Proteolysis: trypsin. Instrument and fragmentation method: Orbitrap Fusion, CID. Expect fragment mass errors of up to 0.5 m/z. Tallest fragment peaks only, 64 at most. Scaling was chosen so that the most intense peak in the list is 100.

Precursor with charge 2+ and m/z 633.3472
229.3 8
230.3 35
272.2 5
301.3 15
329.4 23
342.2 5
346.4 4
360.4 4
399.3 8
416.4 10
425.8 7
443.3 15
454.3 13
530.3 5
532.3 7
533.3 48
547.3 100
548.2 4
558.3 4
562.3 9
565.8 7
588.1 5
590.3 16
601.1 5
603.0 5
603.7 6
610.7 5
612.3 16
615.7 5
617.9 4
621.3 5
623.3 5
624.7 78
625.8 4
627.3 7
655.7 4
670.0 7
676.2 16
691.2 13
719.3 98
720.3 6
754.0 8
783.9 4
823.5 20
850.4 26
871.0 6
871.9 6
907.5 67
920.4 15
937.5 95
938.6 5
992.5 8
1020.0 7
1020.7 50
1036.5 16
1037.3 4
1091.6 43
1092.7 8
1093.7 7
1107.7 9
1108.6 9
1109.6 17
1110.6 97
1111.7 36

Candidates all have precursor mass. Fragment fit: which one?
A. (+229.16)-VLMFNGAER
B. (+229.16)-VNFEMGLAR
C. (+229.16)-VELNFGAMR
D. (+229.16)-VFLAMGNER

Candidate B: (+229.16)-VNFEMGLAR. Matched fragment ions of the b and y series: 4 for A, 13 for B, 3 for C and 3 for D.

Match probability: 99%
What each peak is: 301.3: a1, 329.4: b1, 342.2: y3-17, 399.3: y4-17, 416.4: y4, 443.3: b2, 530.3: y5-17, 547.3: y5, 548.2: y5 13C, 562.3: a3, 590.3: b3, 624.7: precursor-18^2+, 719.3: b4, 720.3: b4 13C, 823.5: y7, 850.4: b5, 907.5: b6, 920.4: y8-17, 937.5: y8, 938.6: y8 13C, 1020.7: b7, 1091.6: b8, 1092.7: b8 13C